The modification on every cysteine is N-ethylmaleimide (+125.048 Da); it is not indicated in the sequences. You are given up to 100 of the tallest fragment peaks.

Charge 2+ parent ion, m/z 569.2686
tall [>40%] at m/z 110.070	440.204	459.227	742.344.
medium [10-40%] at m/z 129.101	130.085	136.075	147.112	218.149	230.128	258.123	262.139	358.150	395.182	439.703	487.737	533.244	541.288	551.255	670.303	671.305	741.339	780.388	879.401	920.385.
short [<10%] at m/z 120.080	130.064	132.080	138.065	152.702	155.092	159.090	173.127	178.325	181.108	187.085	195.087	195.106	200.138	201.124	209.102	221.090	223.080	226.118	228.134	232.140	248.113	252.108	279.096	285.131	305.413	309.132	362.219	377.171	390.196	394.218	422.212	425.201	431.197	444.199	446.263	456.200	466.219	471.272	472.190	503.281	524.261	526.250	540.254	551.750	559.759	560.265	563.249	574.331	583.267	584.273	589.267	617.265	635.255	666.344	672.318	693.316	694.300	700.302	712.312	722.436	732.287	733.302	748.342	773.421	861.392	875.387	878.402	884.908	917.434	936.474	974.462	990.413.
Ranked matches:
#1 YGHNYLGDAK, 0.99
Elemental formula: C51H72N14O16; Explained intensity: 37%; Cleavages seen: 8 of 9; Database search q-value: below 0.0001; Observed mass: 1136.523 Da; Residues the ladder does not order: G7-D8
Matched peaks: imm H at 110.070; y1-H2O+ at 129.101; y1-NH3+ at 130.085; imm Y at 136.075; y1+ at 147.112; y2-H2O+ at 200.138; y2-NH3+ at 201.124; y2+ at 218.149; b2+ at 221.090; b5-H2O++ at 309.132; b3+ at 358.150; y4+ at 390.196; a4+ at 444.199; y8++ at 459.227; b4+ at 472.190; y9++ at 487.737; y5+ at 503.281; precursor-H2O++ at 560.265; b5+ at 635.255; y6+ at 666.344; b6+ at 748.342; y7+ at 780.388; y8+ at 917.434; b8+ at 920.385; y9+ at 974.462

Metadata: Species in the dataset: Yarrowia lipolytica and Rhodotorula toruloides. The sample: strain: IFO0880; material: cells; method: label-free data-dependent acquisition, Orbitrap Fusion Lumos. Proteins were proteolysed with trypsin. The spectra were recorded with HCD fragmentation.